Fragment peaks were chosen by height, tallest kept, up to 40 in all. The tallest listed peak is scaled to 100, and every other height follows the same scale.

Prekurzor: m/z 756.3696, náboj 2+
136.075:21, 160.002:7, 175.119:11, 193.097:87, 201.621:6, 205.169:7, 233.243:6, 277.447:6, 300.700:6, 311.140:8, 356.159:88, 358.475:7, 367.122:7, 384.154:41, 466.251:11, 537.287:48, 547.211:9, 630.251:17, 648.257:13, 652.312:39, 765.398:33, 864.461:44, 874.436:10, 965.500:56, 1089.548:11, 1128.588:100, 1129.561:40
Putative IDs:
1. (+57.02)-YYYTVIDAPGHR (confidence 70%)
Labelled peaks:
y1 +R	175.12
y4 +PGH	466.25
y5 +A	537.29
y6 +D	652.31
y7 +I	765.40
y8 +V	864.46
y9 +T	965.50
y10 +Y	1128.59
b2 +(+57.02)-YY	384.15
b3 +Y	547.21
b4 +T	648.26
b4-H2O	630.25
a1	193.10
a2	356.16
immonium Y	136.08

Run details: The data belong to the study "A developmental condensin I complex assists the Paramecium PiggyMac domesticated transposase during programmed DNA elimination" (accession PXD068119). The sample comes from Paramecium tetraurelia. enzyme=trypsin. Tandem mass spectra were obtained on timsTOF Pro 2.